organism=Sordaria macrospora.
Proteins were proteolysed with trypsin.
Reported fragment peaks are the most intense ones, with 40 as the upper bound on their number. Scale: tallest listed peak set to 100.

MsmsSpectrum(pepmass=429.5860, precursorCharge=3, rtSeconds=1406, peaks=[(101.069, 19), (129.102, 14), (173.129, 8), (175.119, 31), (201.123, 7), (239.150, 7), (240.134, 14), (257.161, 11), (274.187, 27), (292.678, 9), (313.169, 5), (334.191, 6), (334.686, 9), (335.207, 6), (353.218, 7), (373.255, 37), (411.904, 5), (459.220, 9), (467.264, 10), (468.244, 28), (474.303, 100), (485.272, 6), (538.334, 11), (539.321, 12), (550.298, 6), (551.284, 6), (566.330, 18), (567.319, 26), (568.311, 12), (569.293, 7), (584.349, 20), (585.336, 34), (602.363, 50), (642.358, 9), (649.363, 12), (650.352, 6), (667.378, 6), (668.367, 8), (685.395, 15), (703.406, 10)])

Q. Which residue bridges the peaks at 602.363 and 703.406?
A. The observed gap, 101.043, agrees with the residue mass of threonine (T), 101.048.

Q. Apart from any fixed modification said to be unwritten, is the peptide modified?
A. No modification to report.

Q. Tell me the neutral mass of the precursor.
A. 1285.736 Da, obtained as 3 × (m/z − 1.00728).

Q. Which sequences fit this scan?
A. QKLDVTQTVVR (very strong)

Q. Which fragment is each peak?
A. 101.07 (a1), 173.13 (internal VT-CO), 175.12 (y1), 201.12 (internal VT), 239.15 (b2-H2O), 240.13 (b2-NH3), 257.16 (b2), 274.19 (y2), 334.19 (b6-H2O++), 334.69 (b6-NH3++), 353.22 (b3-NH3), 373.26 (y3), 467.26 (b4-H2O), 468.24 (b4-NH3), 474.30 (y4), 485.27 (b4), 566.33 (b5-H2O), 567.32 (b5-NH3), 585.34 (y5-NH3), 602.36 (y5), 667.38 (b6-H2O), 668.37 (b6-NH3), 685.40 (b6), 703.41 (y6)

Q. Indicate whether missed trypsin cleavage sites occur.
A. 1 (after K2).